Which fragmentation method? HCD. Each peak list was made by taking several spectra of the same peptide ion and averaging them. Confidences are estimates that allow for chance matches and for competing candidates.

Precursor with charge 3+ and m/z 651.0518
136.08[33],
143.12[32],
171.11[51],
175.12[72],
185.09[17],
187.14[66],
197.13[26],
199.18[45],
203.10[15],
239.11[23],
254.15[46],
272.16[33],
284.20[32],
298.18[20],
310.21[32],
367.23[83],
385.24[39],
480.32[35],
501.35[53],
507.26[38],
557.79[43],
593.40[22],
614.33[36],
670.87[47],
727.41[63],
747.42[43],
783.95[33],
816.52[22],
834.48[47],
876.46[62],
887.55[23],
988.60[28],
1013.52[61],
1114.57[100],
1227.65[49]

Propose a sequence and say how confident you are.
LGLTILLITHEMDVVKR [confident]

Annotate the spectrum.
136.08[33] ?,
143.12[32] a2,
171.11[51] b2,
175.12[72] y1,
185.09[17] ?,
187.14[66] ?,
197.13[26] ?,
199.18[45] ?,
203.10[15] ?,
239.11[23] TH internal,
254.15[46] GLT-H2O internal,
272.16[33] GLT internal,
284.20[32] b3,
298.18[20] ?,
310.21[32] ?,
367.23[83] b4-H2O,
385.24[39] b4,
480.32[35] b5-H2O,
501.35[53] y4,
507.26[38] y8++,
557.79[43] y9++,
593.40[22] b6-H2O,
614.33[36] y10++,
670.87[47] y11++,
727.41[63] y12++,
747.42[43] y6,
783.95[33] y13++,
816.52[22] ?,
834.48[47] y14++,
876.46[62] y7,
887.55[23] ?,
988.60[28] ?,
1013.52[61] y8,
1114.57[100] y9,
1227.65[49] y10

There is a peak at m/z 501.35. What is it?
mz=501.35; ion=y4; description=the last 4 residues (VVKR), charge 1+